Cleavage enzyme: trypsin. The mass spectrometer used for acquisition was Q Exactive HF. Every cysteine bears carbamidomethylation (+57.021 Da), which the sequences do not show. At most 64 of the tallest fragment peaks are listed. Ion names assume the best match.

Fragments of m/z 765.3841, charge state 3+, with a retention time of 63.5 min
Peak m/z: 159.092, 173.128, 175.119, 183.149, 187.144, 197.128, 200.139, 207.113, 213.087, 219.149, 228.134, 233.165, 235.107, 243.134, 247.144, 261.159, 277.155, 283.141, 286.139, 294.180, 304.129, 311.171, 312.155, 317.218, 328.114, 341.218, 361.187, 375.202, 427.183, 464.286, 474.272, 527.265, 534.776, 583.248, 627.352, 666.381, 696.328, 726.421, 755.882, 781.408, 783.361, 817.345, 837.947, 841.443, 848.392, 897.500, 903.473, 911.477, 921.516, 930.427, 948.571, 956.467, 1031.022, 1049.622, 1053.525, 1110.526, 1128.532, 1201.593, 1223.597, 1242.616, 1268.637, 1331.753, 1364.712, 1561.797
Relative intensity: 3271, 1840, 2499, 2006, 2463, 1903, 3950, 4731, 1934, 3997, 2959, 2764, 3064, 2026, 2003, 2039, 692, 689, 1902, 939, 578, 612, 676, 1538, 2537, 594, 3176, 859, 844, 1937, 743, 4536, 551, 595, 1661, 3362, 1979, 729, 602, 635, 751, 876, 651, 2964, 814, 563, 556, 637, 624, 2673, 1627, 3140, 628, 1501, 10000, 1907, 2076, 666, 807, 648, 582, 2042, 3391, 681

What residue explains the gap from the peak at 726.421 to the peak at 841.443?
The spacing of 115.022 matches aspartate (D), whose residue mass is 115.027.

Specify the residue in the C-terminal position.
Lysine [K].

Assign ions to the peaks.
y(9) = 1053.525 | a(2) = 207.113 | y(9)²⁺ = 527.265 | y(12) = 1364.712 | y(8) = 956.467 | b(2) = 235.107 | y(7) = 841.443 | b(9) = 930.427 | int(PDD) = 328.114 | b(11) = 1128.532 | y(4) = 464.286 | b(11)-H2O = 1110.526 | y(5) = 627.352 | y(3) = 317.218 | b(8) = 817.345 | int(PDDV) = 427.183 | b(12)-H2O = 1223.597 | y(6) = 726.421 | b(3)-H2O = 304.129

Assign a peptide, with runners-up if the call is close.
FSSTEGAHLPTIPDDVYFGLK - firm

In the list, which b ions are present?
b2, b8, b9 and b11.

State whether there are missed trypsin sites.
Missed sites: 0.

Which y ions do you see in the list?
y3, y4, y5, y6, y7, y8, y9 and y12.